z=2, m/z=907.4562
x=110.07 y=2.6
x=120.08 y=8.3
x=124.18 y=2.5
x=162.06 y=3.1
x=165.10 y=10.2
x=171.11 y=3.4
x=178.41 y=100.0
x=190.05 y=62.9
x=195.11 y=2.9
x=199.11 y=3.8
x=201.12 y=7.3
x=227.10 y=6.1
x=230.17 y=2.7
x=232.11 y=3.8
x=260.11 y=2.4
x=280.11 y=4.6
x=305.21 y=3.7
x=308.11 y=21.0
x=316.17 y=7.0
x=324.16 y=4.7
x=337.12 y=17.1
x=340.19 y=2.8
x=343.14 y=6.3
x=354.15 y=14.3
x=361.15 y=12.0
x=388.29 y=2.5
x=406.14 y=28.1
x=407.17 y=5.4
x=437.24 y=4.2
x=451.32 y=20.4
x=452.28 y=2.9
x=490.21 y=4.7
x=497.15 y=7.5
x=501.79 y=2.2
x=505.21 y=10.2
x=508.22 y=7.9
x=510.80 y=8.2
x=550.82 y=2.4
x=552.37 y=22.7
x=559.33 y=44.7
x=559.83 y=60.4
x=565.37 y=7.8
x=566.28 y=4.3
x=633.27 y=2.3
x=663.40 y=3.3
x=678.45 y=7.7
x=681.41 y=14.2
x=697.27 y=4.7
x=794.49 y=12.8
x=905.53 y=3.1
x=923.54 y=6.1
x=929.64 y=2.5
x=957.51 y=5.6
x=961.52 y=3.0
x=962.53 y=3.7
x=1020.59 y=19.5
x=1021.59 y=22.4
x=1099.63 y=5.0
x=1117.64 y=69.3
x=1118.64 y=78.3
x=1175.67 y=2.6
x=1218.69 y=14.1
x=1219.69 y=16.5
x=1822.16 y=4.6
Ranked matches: {"(+42.01)-M(+15.99)FC(+57.02)VTPPELETK(+304.21)": 0.99}
Chemical formula: C74[13C]7H129N15[15N]2O25S2 | Theoretical neutral mass: 1812.8963 Da | Precursor error: +0.9 ppm | Protein: Phosphoribosyl pyrophosphate synthase-associated protein 2 (PRPSAP2, O60256) | Protein's organism: Homo sapiens
Labelled peaks: 120.08 = Imm-F, 162.06 = a1, 171.11 = int. TP-CO, 190.05 = b1, 195.11 = int. PP, 199.11 = int. TP, 201.12 = int. VT, 227.10 = int. PE, 232.11 = int. C(+57.02)V-CO, 260.11 = int. C(+57.02)V, 280.11 = int. FC(+57.02)-CO, 305.21 = whole tag, 308.11 = int. FC(+57.02), 324.16 = int. PPE, 337.12 = b2, 340.19 = int. PEL, 343.14 = int. C(+57.02)VT-H2O, 361.15 = int. C(+57.02)VT, 407.17 = int. FC(+57.02)V, 437.24 = int. PPEL, 451.32 = y1, 497.15 = b3, 501.79 = y6-H2O^2, 508.22 = int. FC(+57.02)VT, 510.80 = y6^2, 552.37 = y2, 559.33 = y7^2, 559.83 = y7^2+i, 566.28 = int. PPELE, 633.27 = b5-CH4SO, 663.40 = y3-H2O, 681.41 = y3, 697.27 = b5, 794.49 = y4, 905.53 = y5-H2O, 923.54 = y5, 1020.59 = y6, 1021.59 = y6+i, 1099.63 = y7-H2O, 1117.64 = y7, 1118.64 = y7+i, 1218.69 = y8, 1219.69 = y8+i

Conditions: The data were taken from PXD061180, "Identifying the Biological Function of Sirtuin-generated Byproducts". The sample analysed here came from Homo sapiens. The sample: strain: HCT116; material: cell lysate; extract: soluble fraction after 48-58 °C heat gradient; multiplexed treatments: water control, O-acetyl-ADP-ribose, ADP-ribose, nicotinamide, NAD, AMP (1 mM each). The enzyme used for digestion was trypsin. Instrument: Orbitrap Fusion Lumos; fragmentation: HCD.